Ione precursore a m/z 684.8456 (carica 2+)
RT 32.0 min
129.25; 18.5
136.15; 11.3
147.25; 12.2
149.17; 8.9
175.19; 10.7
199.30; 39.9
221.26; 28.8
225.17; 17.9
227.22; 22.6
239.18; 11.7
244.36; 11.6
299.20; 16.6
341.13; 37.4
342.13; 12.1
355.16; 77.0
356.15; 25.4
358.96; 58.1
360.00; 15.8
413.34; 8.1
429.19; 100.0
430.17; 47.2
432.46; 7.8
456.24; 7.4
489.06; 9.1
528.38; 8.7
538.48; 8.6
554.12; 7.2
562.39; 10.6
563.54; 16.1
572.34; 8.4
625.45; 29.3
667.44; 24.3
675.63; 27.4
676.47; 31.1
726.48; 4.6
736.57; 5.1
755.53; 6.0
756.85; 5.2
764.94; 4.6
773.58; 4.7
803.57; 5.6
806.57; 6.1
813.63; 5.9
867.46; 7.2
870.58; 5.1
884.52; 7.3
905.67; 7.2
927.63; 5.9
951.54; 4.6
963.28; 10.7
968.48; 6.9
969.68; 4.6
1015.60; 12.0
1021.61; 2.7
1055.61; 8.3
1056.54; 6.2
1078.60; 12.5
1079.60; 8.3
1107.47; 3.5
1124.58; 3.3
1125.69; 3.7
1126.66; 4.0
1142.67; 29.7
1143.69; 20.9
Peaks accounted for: 147.25 (y1 +K) | 528.38 (y4 +SFM(ox)) | 625.45 (y5 +P) | 867.46 (y7 +NQ) | 968.48 (y8 +T) | 1055.61 (y9 +S) | 1142.67 (y10 +S) | 227.22 (b2 +LL) | 129.25 (y1-H2O) | 736.57 (y6-NH3) | 951.54 (y8-NH3) | 1124.58 (y10-H2O) | 1125.69 (y10-NH3) | 726.48 (b7-H2O) | 199.30 (a2) | 813.63 (a8) | 1056.54 (y9 M+1) | 1143.69 (y10 M+1)
Assignment: LLSSTNQPSFM(ox)K
P(correct): 99%
Mods: oxidation on M11; Formula: C59H97N15O20S; Theoretical neutral mass: 1367.6755 Da; Mass error: +0.8 ppm; Share of listed intensity explained: 24%

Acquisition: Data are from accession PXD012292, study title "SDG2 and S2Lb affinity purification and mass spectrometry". Species: Arabidopsis thaliana. Sample details: material: seedlings; time: 10 days old. Digestion was done with trypsin. Run on Orbitrap Fusion. MS2 resolution: low (0.5 m/z tolerance).